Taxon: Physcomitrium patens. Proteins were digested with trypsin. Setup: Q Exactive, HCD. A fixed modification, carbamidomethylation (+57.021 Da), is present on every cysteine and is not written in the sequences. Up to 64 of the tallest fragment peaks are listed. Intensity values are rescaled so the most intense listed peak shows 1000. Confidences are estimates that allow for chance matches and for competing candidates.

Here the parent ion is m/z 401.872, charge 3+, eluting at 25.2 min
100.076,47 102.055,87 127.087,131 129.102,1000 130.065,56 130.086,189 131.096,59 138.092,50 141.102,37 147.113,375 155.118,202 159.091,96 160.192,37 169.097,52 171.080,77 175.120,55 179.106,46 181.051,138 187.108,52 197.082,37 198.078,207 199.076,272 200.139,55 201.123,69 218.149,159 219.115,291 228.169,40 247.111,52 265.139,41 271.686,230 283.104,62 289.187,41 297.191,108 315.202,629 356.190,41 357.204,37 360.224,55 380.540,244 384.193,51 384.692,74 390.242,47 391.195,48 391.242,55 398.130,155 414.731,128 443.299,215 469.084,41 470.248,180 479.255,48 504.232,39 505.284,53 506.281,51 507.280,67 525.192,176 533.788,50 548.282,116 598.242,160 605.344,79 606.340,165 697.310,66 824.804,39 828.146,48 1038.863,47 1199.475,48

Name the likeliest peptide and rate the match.
M(ox)VEGNDVKPAK
P(correct): 99%

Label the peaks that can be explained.
147.113 (y1), 218.149 (y2), 315.202 (y3), 443.299 (y4), 271.686 (y5 2+), 414.731 (y8 2+), 479.255 (y9 2+), 247.111 (b2), 129.102 (y1-H2O), 130.086 (y1-NH3), 200.139 (y2-H2O), 201.123 (y2-NH3), 297.191 (y3-H2O), 470.248 (y9-H2O 2+), 598.242 (b6-CH4SO), 697.310 (b7-CH4SO), 219.115 (a2), 380.540 (p-CH4SO 3+), 102.055 (immonium E)

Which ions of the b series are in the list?
b2.

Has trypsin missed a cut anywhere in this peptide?
Zero.

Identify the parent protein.
Uncharacterized protein (LOC112276417, A9SPH7), residues 353 to 363.